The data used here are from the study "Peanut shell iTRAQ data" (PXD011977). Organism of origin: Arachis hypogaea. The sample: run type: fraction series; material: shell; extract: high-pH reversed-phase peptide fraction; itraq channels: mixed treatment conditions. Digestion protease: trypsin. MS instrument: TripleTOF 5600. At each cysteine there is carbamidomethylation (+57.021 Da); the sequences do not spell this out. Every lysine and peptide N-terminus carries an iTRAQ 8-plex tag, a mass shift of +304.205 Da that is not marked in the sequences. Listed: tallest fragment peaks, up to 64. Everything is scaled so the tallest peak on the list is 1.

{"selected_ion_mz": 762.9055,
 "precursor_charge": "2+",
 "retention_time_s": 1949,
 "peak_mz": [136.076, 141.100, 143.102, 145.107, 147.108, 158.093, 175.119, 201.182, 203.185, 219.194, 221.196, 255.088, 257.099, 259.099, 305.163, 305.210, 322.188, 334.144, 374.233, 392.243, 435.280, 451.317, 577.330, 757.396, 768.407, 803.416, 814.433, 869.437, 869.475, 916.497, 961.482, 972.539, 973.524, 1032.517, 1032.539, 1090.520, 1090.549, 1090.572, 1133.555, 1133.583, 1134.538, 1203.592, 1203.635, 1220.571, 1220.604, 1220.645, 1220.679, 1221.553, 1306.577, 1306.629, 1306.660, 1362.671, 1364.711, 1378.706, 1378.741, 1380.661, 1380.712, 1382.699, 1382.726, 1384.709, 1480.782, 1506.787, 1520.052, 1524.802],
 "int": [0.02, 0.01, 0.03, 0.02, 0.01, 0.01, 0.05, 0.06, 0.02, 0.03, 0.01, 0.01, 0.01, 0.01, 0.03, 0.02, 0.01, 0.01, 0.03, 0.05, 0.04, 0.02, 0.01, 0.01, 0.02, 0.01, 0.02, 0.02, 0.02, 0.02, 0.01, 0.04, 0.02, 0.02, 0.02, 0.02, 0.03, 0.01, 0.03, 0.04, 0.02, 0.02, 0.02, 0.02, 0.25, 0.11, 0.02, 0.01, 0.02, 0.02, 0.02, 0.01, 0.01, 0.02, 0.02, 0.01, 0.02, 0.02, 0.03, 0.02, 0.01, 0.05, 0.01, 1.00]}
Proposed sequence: STYTGFELFR
Estimated probability: 90%
Also possible: none
PTMs: only the fixed ones; Elemental formula: C64[13C]7H105N16[15N]O20; Monoisotopic mass: 1523.7927 Da; Explained intensity: 52%; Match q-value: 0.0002; Observed mass: 1523.796 Da; Order not shown by the fragments: none
Fragment assignments: 136.076 = immonium Y, 158.093 = y1-NH3, 175.119 = y1, 305.163 = y2-NH3, 322.188 = y2, 392.243 = b1, 435.280 = y3, 757.396 = b4, 768.407 = y6, 814.433 = b5, 869.437 = y7, 961.482 = b6, 1032.517 = y8, 1090.549 = b7, 1133.555 = y9, 1203.635 = b8, 1524.802 = p